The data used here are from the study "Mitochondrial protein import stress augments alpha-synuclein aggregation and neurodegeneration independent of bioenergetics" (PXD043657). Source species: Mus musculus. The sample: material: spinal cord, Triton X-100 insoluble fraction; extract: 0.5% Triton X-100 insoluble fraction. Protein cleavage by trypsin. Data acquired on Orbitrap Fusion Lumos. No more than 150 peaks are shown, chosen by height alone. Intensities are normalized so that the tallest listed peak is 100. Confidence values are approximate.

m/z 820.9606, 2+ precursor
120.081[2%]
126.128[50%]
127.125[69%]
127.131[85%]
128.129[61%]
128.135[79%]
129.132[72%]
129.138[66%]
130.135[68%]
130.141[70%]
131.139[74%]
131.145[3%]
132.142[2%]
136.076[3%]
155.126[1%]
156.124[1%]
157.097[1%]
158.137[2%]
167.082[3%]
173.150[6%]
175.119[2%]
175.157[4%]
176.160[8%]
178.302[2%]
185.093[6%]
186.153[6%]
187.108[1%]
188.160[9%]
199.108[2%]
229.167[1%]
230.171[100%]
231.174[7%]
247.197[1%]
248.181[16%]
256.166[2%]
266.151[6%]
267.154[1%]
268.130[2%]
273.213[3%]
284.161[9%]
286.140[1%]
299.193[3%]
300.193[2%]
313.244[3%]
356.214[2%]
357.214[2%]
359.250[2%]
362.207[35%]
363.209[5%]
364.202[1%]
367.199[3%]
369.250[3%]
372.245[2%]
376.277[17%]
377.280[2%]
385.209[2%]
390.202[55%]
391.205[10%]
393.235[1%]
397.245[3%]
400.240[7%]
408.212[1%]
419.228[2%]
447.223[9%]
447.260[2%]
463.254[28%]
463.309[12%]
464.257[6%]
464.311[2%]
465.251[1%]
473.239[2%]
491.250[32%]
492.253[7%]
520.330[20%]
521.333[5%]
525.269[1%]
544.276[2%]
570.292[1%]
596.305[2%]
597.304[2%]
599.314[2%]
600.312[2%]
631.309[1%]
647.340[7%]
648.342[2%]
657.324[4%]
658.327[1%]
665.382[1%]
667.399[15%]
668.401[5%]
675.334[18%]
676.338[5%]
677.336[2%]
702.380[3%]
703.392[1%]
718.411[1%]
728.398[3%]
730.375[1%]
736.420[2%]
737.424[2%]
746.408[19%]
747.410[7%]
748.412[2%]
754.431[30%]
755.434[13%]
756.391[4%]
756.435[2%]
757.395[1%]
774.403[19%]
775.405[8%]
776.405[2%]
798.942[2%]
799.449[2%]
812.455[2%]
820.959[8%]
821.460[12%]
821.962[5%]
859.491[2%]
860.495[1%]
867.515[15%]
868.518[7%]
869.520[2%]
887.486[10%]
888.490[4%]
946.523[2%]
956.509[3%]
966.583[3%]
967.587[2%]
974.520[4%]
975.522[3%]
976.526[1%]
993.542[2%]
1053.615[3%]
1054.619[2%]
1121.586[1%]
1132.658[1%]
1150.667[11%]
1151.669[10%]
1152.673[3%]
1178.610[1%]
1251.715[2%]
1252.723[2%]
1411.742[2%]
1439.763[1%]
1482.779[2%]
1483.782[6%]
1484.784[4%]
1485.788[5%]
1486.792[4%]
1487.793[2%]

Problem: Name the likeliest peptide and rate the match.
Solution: [TMT6plex]-C[Carbamidomethyl]TPSVISFGSK[TMT6plex]
Conf.: 0.99

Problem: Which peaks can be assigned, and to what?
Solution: {"120.081": "Imm-F", "126.128": "reporter ion", "127.125": "reporter ion", "127.131": "reporter ion", "128.129": "reporter ion", "128.135": "reporter ion", "129.132": "reporter ion", "129.138": "reporter ion", "130.135": "reporter ion", "130.141": "reporter ion", "131.139": "reporter ion", "131.145": "reporter ion", "132.142": "reporter ion M+1", "157.097": "internal PS-CO", "167.082": "internal PS-H2O", "185.093": "internal PS", "187.108": "internal SV", "199.108": "internal TP", "230.171": "intact tag", "231.174": "intact tag M+1", "266.151": "internal PSV-H2O", "267.154": "internal PSV-H2O M+1", "268.130": "internal TPS-H2O", "284.161": "internal PSV", "286.140": "internal TPS", "300.193": "internal SVI", "359.250": "y1-NH3", "362.207": "a1", "363.209": "a1 M+1", "376.277": "y1", "377.280": "y1 M+1", "385.209": "internal TPSV", "390.202": "b1", "391.205": "b1 M+1", "397.245": "internal PSVI", "447.260": "internal VISF", "463.254": "a2", "463.309": "y2", "464.257": "a2 M+1", "464.311": "y2 M+1", "473.239": "b2-H2O", "491.250": "b2", "492.253": "b2 M+1", "520.330": "y3", "521.333": "y3 M+1", "570.292": "b3-H2O", "647.340": "a4", "648.342": "a4 M+1", "657.324": "b4-H2O", "658.327": "b4-H2O M+1", "667.399": "y4", "668.401": "y4 M+1", "675.334": "b4", "676.338": "b4 M+1", "677.336": "b4 M+2", "736.420": "y5-H2O", "737.424": "y5-H2O M+1", "746.408": "a5", "747.410": "a5 M+1", "748.412": "a5 M+2", "754.431": "y5", "755.434": "y5 M+1", "756.391": "b5-H2O", "756.435": "y5 M+2", "757.395": "b5-H2O M+1", "774.403": "b5", "775.405": "b5 M+1", "776.405": "b5 M+2", "820.959": "prec²⁺", "821.460": "prec²⁺ M+1", "821.962": "prec²⁺ M+2", "859.491": "a6", "860.495": "a6 M+1", "867.515": "y6", "868.518": "y6 M+1", "869.520": "y6 M+2", "887.486": "b6", "888.490": "b6 M+1", "946.523": "a7", "956.509": "b7-H2O", "966.583": "y7", "967.587": "y7 M+1", "974.520": "b7", "975.522": "b7 M+1", "976.526": "b7 M+2", "1053.615": "y8", "1054.619": "y8 M+1", "1121.586": "b8", "1132.658": "y9-H2O", "1150.667": "y9", "1151.669": "y9 M+1", "1152.673": "y9 M+2", "1178.610": "b9", "1251.715": "y10", "1252.723": "y10 M+1"}